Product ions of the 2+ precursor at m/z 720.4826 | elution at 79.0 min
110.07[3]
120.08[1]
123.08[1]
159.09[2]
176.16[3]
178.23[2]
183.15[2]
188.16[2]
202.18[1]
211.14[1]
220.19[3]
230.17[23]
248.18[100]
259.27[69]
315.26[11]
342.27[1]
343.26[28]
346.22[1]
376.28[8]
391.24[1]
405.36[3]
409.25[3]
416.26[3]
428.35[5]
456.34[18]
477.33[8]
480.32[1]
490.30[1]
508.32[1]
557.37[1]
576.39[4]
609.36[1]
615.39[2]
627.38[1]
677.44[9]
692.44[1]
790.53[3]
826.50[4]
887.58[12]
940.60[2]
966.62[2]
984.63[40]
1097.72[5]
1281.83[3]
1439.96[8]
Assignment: (tmt)-LLPPLTVTK(tmt)
Confidence: 0.99
Monoisotopic mass: 1438.9529 Da; Error: -1.6 ppm; Share of listed intensity explained: 47%; Cleavages seen: 8 of 8; Protein's organism: Bacillus subtilis; Measured neutral mass: 1438.951 Da; Order not shown by the fragments: none
Annotation:
110.07[3] "unknown"
120.08[1] "unknown"
123.08[1] "unknown"
159.09[2] "unknown"
176.16[3] "unknown"
178.23[2] "unknown"
183.15[2] "unknown"
188.16[2] "unknown"
202.18[1] "unknown"
211.14[1] "unknown"
220.19[3] "unknown"
230.17[23] "cleaved tag"
248.18[100] "unknown"
259.27[69] "unknown"
315.26[11] "a1+"
342.27[1] "unknown"
343.26[28] "b1+"
346.22[1] "unknown"
376.28[8] "y1+"
391.24[1] "unknown"
405.36[3] "unknown"
409.25[3] "int(PPLT)"
416.26[3] "unknown"
428.35[5] "a2+"
456.34[18] "b2+"
477.33[8] "y2+"
480.32[1] "unknown"
490.30[1] "unknown"
508.32[1] "int(PPLTV)"
557.37[1] "unknown"
576.39[4] "y3+"
609.36[1] "int(PPLTVT)"
615.39[2] "unknown"
627.38[1] "unknown"
677.44[9] "y4+"
692.44[1] "unknown"
790.53[3] "y5+"
826.50[4] "unknown"
887.58[12] "y6+"
940.60[2] "unknown"
966.62[2] "y7-H2O+"
984.63[40] "y7+"
1097.72[5] "y8+"
1281.83[3] "unknown"
1439.96[8] "prec+"

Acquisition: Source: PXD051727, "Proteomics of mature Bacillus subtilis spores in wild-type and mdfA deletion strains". The material is from Bacillus subtilis PY79. Sample details: strain: PY79; material: mature spores; extract: high pH reversed-phase peptide fraction; fraction: 8. The digesting enzyme was trypsin. Source instrument: Orbitrap Fusion.